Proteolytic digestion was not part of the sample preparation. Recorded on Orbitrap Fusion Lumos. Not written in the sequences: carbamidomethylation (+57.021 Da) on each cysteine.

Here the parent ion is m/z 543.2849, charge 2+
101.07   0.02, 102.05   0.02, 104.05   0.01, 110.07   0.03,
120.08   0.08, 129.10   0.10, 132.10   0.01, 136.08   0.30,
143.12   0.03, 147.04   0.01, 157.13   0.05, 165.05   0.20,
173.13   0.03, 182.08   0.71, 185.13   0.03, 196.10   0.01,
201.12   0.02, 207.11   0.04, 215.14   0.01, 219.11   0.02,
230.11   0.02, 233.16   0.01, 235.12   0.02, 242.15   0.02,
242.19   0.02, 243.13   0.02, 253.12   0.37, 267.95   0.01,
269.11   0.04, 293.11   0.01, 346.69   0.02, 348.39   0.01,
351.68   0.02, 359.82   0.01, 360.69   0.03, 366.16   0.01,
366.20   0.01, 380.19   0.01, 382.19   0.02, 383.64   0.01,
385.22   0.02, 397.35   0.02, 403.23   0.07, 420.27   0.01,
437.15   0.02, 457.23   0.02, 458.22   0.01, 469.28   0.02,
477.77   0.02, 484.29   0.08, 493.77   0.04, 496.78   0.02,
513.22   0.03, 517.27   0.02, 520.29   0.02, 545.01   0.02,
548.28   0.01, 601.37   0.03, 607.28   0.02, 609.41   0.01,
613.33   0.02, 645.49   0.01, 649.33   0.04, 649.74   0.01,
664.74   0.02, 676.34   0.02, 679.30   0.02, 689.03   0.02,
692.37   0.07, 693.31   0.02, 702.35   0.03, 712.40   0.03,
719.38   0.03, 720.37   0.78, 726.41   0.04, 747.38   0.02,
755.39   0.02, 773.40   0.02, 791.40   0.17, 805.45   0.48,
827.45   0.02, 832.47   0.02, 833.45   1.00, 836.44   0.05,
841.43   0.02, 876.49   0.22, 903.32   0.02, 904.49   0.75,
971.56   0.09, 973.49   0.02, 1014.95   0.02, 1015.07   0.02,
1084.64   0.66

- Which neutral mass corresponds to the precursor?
  Evaluating 2 × (m/z − 1.00728) gives 1084.555 Da.

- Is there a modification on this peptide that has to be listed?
  Negative.

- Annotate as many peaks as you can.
  182.08 y1, 253.12 y2, 366.20 y3, 385.22 b3, 548.28 b4, 649.33 b5, 720.37 b6, 360.69 b6++, 833.45 b7, 904.49 b8, 702.35 b6-H2O, 351.68 b6-H2O++, 201.12 a2, 520.29 a4, 692.37 a6, 805.45 a7, 876.49 a8, 157.13 int(AI-CO), 185.13 int(AI), 136.08 imm. Y

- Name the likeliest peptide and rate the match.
  IDRYTAIAY
Confidence: secure
Alternative assignments: nothing close

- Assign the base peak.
  Peak m/z 833.45 -> b7: the first 7 residues (IDRYTAI), charge 1+.

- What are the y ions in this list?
  y1, y2 and y3.

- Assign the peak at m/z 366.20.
  Ion: y3. m/z: 366.20. Corresponds to the last 3 residues (IAY), charge 1+.